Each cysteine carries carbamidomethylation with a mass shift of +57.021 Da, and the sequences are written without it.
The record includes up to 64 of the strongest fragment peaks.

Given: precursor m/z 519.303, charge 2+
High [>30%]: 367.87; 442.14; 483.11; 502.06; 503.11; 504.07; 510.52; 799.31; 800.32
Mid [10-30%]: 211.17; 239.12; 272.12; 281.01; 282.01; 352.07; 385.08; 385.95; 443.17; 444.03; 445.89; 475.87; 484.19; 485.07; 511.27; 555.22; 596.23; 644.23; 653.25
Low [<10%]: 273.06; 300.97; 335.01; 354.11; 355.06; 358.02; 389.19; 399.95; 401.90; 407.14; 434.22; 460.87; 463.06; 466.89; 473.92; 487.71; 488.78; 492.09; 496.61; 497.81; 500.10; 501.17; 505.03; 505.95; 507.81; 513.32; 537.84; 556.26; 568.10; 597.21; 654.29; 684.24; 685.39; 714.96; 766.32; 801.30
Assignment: [Delta:H(2)C(2)]-IVDEIGLPR
Conf.: 0.85
Monoisotopic mass: 1036.5917 Da; Share of listed intensity explained: 48%; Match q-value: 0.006; Protein: Lactaldehyde dehydrogenase (aldA, P25553); Location: 191-199; Measured neutral mass: 1036.591 Da
Peak identities: 272.12 = y2, 385.08 = y3, 442.14 = y4, 555.22 = y5, 684.24 = y6, 799.31 = y7, 239.12 = b2, 354.11 = b3, 483.11 = b4, 596.23 = b5, 653.25 = b6, 766.32 = b7, 211.17 = a2, 510.52 = p-H2O(2+), 443.17 = y4 13C, 556.26 = y5 13C, 597.21 = b5 13C, 654.29 = b6 13C, 800.32 = y7 13C

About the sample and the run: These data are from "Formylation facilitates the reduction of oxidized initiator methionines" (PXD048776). The analysed material came from Escherichia coli. Sample conditions: method: C18 nanoLC, Orbitrap Fusion Lumos, positive mode, DDA CID. Proteins were proteolysed with trypsin. Fragmentation: CID. Fragments were measured at unit resolution, so match them within 0.5 m/z.